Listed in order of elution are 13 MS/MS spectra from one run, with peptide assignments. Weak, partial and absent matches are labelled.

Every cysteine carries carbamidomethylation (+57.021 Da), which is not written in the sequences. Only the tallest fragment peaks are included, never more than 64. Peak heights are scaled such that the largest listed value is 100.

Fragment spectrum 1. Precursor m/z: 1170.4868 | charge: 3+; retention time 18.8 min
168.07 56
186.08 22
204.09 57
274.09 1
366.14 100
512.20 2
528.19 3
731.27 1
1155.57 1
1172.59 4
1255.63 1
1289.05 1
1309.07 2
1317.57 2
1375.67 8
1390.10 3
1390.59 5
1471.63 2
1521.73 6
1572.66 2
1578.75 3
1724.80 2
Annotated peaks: no ion series assigned
Shortlist: no reliable match

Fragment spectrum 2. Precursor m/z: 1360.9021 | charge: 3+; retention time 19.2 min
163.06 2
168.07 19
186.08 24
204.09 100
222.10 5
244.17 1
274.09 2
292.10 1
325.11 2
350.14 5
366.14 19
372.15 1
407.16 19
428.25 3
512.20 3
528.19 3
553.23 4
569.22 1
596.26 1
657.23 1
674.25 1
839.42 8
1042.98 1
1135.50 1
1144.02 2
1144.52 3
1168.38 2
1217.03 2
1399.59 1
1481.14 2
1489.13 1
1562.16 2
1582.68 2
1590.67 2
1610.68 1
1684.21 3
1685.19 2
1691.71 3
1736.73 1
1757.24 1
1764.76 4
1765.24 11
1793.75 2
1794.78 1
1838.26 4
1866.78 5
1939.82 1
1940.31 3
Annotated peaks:
mz,ion
244.17,y2
428.25,y4
839.42,y8
372.15,b3
1399.59,b12
596.26,b5-NH3
168.07,ox HexNAc-2H2O
186.08,ox HexNAc-H2O
204.09,ox HexNAc
366.14,ox HexHexNAc
512.20,ox HexHexNAcFuc
528.19,ox Hex2HexNAc
1144.02,Y1^2+
1217.03,Y1+Fuc^2+
1144.52,Y1^2+ 13C
Shortlist:
1. QDQQLQNCTEPGEQPSPK with an N-glycan of about 1997 Da, composition not settled (confidence 90%)

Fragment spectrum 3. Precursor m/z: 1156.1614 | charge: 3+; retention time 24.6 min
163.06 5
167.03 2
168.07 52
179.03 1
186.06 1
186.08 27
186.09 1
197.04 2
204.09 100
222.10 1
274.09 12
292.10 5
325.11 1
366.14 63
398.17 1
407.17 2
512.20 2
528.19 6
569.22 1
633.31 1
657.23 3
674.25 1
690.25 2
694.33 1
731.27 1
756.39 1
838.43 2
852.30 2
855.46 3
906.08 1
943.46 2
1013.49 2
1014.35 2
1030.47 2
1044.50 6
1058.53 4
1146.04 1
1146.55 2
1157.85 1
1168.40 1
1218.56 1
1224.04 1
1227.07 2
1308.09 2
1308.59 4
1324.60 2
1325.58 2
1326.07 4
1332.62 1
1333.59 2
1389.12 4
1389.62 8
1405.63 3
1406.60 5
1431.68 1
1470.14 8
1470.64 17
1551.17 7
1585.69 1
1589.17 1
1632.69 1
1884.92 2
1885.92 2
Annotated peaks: no ion series assigned
Shortlist: unknown

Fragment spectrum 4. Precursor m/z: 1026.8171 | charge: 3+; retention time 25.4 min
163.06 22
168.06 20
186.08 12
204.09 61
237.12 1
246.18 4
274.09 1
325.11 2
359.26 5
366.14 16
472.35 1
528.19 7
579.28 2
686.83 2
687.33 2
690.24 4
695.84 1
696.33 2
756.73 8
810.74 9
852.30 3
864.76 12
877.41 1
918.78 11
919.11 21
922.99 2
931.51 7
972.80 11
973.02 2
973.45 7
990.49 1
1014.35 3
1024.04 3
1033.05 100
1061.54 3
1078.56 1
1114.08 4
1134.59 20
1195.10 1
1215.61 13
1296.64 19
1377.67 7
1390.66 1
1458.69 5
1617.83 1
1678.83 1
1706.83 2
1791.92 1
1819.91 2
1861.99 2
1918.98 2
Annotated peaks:
mz,ion
246.18,y2
359.26,y3
472.35,y4
579.28,b5
877.41,b8
990.49,b9
1061.54,b10
1390.66,b13
695.84,b13^2+
686.83,b13-H2O^2+
687.33,b13-NH3^2+
237.12,a2
168.06,ox HexNAc-2H2O
186.08,ox HexNAc-H2O
204.09,ox HexNAc
366.14,ox HexHexNAc
528.19,ox Hex2HexNAc
756.73,Y2^3+
810.74,Y3^3+
864.76,Y4^3+
918.78,Y5^3+
931.51,Y0^2+
1033.05,Y1^2+
1134.59,Y2^2+
1215.61,Y3^2+
1296.64,Y4^2+
1377.67,Y5^2+
1861.99,Y0
696.33,b13^2+ 13C
919.11,Y5^3+ 13C
Shortlist:
1. YTGTRPSNLAN[Glycan:HexNAc2Hex5]NTILVK (confidence 90%)
Explained intensity: 82% | Backbone bonds with an ion: 7 of 16

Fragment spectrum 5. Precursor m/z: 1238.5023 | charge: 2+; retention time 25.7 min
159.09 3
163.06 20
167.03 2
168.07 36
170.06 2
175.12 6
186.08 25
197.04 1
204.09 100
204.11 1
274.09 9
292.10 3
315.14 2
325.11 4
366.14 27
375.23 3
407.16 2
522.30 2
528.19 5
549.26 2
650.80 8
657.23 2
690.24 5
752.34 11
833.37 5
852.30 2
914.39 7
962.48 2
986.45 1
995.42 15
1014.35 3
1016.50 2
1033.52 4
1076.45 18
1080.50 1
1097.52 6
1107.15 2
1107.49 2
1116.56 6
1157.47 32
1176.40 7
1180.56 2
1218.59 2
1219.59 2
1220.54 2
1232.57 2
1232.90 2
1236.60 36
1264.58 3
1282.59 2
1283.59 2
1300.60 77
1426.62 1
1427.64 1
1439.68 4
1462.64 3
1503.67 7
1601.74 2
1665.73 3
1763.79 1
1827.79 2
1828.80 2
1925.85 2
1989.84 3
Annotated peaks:
mz,ion
175.12,y1
375.23,y3
522.30,y4
315.14,b2
168.07,ox HexNAc-2H2O
186.08,ox HexNAc-H2O
204.09,ox HexNAc
366.14,ox HexHexNAc
528.19,ox Hex2HexNAc
549.26,Y0^2+
650.80,Y1^2+
752.34,Y2^2+
833.37,Y3^2+
914.39,Y4^2+
995.42,Y5^2+
1097.52,Y0
1300.60,Y1
1503.67,Y2
1665.73,Y3
1827.79,Y4
1989.84,Y5
159.09,immonium W
1828.80,Y4 13C
Shortlist:
1. WQM[Oxidation]NFTVR, glycosylated (about 1378 Da of glycan, composition uncertain) (confidence 90%)

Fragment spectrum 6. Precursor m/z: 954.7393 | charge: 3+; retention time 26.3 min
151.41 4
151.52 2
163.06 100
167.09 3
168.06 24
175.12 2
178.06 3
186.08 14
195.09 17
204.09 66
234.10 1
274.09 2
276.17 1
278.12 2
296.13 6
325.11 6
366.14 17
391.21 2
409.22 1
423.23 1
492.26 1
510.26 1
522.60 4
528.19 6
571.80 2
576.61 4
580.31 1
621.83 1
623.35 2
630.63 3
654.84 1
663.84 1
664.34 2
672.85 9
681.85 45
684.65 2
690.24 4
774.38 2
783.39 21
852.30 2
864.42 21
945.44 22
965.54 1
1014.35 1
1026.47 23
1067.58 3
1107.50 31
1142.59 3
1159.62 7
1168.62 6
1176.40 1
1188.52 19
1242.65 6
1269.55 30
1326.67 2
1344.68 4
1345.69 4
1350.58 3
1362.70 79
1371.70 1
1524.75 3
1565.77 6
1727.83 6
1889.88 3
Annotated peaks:
mz,ion
175.12,y1
276.17,y2
423.23,y3
965.54,y8
195.09,b2
296.13,b3
409.22,b4
510.26,b5
623.35,b6
278.12,b3-H2O
391.21,b4-H2O
492.26,b5-H2O
167.09,a2
168.06,ox HexNAc-2H2O
186.08,ox HexNAc-H2O
204.09,ox HexNAc
366.14,ox HexHexNAc
522.60,Y2^3+
528.19,ox Hex2HexNAc
576.61,Y3^3+
580.31,Y0^2+
630.63,Y4^3+
681.85,Y1^2+
684.65,Y5^3+
783.39,Y2^2+
864.42,Y3^2+
945.44,Y4^2+
1026.47,Y5^2+
1159.62,Y0
1362.70,Y1
1565.77,Y2
1727.83,Y3
1889.88,Y4
Shortlist:
1. GHTLTLN[Glycan:HexNAc2Hex8]FTR (confidence 90%)
Explained intensity: 62% | Backbone bonds with an ion: 8 of 9

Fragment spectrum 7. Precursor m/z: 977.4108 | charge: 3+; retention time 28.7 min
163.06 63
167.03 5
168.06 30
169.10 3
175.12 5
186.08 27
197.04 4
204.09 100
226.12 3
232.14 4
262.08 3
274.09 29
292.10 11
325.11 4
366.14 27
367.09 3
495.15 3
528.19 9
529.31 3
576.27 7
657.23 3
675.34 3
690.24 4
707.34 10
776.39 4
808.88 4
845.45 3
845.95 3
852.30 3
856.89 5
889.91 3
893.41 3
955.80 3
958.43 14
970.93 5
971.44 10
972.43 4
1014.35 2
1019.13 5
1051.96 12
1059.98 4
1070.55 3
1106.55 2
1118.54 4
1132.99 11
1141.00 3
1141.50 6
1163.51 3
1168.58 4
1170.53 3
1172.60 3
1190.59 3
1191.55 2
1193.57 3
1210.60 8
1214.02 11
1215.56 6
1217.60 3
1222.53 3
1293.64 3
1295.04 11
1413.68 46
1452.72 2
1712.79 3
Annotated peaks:
mz,ion
175.12,y1
232.14,y2
576.27,y5
675.34,y6
776.39,y7
1118.54,y10
1217.60,y11
262.08,b2
168.06,ox HexNAc-2H2O
186.08,ox HexNAc-H2O
204.09,ox HexNAc
366.14,ox HexHexNAc
528.19,ox Hex2HexNAc
856.89,Y0^2+
958.43,Y1^2+
1059.98,Y2^2+
1141.00,Y3^2+
1712.79,Y0
1141.50,Y3^2+ 13C
Shortlist:
1. NM[Oxidation]SFVNDLTVTQDGR with an N-glycan of about 1216 Da, composition not settled, taking the precursor as the M+1 isotope peak (confidence 90%)

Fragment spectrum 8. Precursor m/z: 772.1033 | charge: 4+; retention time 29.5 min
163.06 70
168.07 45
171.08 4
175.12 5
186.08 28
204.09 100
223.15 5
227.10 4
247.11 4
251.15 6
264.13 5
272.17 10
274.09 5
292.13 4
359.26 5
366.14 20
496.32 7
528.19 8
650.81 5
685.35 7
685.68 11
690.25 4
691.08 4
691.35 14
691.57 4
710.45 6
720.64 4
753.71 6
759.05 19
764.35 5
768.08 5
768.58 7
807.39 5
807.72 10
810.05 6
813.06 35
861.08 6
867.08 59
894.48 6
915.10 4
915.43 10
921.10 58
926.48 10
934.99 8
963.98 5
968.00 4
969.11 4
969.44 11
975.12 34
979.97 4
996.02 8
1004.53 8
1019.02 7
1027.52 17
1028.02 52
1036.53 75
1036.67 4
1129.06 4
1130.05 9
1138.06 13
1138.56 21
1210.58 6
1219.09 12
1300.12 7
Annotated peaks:
mz,ion
359.26,y3
496.32,y4
710.45,y6
292.13,b2
264.13,a2
168.07,ox HexNAc-2H2O
186.08,ox HexNAc-H2O
204.09,ox HexNAc
366.14,ox HexHexNAc
528.19,ox Hex2HexNAc
691.08,Y5^4+
691.35,Y1^3+
759.05,Y2^3+
813.06,Y3^3+
867.08,Y4^3+
921.10,Y5^3+
934.99,Y0^2+
1036.53,Y1^2+
1138.06,Y2^2+
1219.09,Y3^2+
1300.12,Y4^2+
223.15,internal IH-CO
251.15,internal IH
1138.56,Y2^2+ 13C
Shortlist:
1. QYQDHM[Oxidation]IN[Glycan:HexNAc2Hex5]LTIHLVK (confidence 90%)
Explained intensity: 59% | Backbone bonds with an ion: 4 of 14

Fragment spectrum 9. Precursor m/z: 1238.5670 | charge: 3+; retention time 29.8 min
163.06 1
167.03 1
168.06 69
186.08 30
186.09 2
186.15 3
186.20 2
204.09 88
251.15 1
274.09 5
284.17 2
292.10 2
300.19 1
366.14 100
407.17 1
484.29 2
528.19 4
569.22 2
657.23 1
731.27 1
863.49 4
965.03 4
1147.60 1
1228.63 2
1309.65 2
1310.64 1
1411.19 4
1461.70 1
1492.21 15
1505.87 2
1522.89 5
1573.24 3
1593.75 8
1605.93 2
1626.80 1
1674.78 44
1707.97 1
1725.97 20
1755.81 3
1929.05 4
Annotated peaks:
mz,ion
284.17,y2
484.29,y4
300.19,b3
168.06,ox HexNAc-2H2O
186.08,ox HexNAc-H2O
204.09,ox HexNAc
366.14,ox HexHexNAc
528.19,ox Hex2HexNAc
863.49,Y1^2+
965.03,Y2^2+
1522.89,Y0
1725.97,Y1
1929.05,Y2
251.15,internal IH
Shortlist:
1. VVTVAALGTNISIHK plus an N-glycan near 2191 Da; its composition is open (confidence 90%)

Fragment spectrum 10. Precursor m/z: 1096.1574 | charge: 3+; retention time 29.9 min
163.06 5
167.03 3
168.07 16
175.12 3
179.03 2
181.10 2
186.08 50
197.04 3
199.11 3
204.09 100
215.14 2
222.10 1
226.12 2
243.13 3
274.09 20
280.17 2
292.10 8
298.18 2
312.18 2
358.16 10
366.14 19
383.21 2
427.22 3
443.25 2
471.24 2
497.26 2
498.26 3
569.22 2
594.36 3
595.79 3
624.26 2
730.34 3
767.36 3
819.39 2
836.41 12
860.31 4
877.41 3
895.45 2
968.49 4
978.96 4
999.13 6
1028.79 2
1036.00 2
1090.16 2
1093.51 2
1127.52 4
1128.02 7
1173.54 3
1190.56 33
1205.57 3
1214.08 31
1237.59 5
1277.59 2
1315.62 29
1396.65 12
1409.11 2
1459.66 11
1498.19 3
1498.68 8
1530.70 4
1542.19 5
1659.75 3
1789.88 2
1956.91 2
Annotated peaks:
mz,ion
175.12,y1
312.18,y2
383.21,y3
497.26,y4
836.41,y7
1093.51,y9
1190.56,y10
595.79,y10^2+
1459.66,y13
730.34,y13^2+
1530.70,y14
1659.75,y15
1956.91,y18
978.96,y18^2+
243.13,b2
358.16,b3
471.24,b4
968.49,b9
1237.59,b12
819.39,y7-NH3
1173.54,y10-NH3
215.14,a2
443.25,a4
168.07,ox HexNAc-2H2O
186.08,ox HexNAc-H2O
204.09,ox HexNAc
274.09,ox NeuAc-H2O
292.10,ox NeuAc
366.14,ox HexHexNAc
877.41,Y1^3+
1214.08,Y0^2+
1315.62,Y1^2+
181.10,internal PT-H2O
199.11,internal PT
226.12,internal PQ
280.17,internal PTV-H2O
298.18,internal PTV
427.22,internal DLPT
498.26,internal PTVEA
624.26,internal PGDPQE
Shortlist:
1. LEDLPT[Glycan:O-HexNAc2Hex1NeuAc1]VEAPGDPQEPQNNAHR (confidence 90%)
Explained intensity: 83% | Backbone bonds with an ion: 13 of 21

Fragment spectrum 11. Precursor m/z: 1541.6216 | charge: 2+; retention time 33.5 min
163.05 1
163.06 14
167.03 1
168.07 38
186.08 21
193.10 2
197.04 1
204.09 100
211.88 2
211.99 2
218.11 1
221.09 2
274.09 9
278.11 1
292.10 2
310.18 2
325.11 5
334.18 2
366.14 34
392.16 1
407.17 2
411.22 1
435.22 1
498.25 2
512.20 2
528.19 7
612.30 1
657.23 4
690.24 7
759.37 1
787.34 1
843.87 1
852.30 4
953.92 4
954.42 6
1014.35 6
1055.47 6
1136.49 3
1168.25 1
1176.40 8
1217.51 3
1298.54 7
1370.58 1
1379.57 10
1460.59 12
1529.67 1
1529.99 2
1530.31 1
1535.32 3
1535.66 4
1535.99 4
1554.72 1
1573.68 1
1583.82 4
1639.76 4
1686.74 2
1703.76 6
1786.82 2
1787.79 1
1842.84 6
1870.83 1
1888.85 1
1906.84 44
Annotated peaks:
mz,ion
310.18,y2
411.22,y3
498.25,y4
612.30,y5
759.37,y6
1370.58,y11
221.09,b2
334.18,b3
435.22,b4
193.10,a2
168.07,ox HexNAc-2H2O
186.08,ox HexNAc-H2O
204.09,ox HexNAc
366.14,ox HexHexNAc
528.19,ox Hex2HexNAc
953.92,Y1^2+
1055.47,Y2^2+
1136.49,Y3^2+
1217.51,Y4^2+
1298.54,Y5^2+
1703.76,Y0
1906.84,Y1
954.42,Y1^2+ 13C
Shortlist:
1. GYLTSFEM[Oxidation]FNSTYK carrying about 1378 Da of N-glycan of unsettled composition (confidence 90%)

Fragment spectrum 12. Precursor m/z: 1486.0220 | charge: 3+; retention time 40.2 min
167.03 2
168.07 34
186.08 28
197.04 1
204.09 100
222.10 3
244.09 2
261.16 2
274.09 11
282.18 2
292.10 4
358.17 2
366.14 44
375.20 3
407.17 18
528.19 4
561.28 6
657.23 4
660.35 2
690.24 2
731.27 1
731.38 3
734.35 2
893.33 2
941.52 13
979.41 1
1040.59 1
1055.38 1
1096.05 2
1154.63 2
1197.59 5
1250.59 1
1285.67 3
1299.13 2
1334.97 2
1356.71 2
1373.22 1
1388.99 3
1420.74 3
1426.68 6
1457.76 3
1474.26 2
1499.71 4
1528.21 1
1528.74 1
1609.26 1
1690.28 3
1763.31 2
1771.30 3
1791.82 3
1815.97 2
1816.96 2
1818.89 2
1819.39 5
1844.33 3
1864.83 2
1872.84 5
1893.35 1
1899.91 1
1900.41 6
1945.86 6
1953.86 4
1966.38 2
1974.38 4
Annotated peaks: no ion series assigned
Shortlist: no peptide assigned

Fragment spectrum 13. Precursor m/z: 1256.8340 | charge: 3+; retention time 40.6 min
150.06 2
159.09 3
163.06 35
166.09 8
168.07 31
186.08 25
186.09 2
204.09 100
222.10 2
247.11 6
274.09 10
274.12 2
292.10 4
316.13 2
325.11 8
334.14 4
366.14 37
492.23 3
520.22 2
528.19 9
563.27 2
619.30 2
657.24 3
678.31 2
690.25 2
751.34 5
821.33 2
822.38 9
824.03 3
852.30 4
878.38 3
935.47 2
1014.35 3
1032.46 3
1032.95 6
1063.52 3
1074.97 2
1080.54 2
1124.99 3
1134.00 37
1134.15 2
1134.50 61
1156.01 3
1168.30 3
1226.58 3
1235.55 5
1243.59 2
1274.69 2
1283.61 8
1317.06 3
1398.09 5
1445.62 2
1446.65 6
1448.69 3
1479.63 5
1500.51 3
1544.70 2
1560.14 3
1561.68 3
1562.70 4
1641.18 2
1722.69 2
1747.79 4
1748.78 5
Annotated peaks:
mz,ion
619.30,y6
1080.54,y10
1243.59,y11
1544.70,y13
247.11,b2
334.14,b3
520.22,b4
821.33,b6
1445.62,b11
316.13,b3-H2O
168.07,ox HexNAc-2H2O
186.08,ox HexNAc-H2O
204.09,ox HexNAc
366.14,ox HexHexNAc
528.19,ox Hex2HexNAc
824.03,Y2^3+
1032.46,Y0^2+
1134.00,Y1^2+
1235.55,Y2^2+
186.09,internal AN
274.12,internal SW
159.09,immonium W
1032.95,Y0^2+ 13C
1134.50,Y1^2+ 13C
Shortlist:
1. VM[Oxidation]SWWDYGYQIAGMANR carrying about 1703 Da of N-glycan of unsettled composition, taking the precursor as the M+2 isotope peak (confidence 90%)

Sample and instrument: Proteins digested either in solution (ISD) or by protein aggregation capture (PAC); optional plasma pretreatments coded SMSC and RPR; LC-MS/MS proteomics. enzyme=trypsin. Spectra were acquired by HCD fragmentation.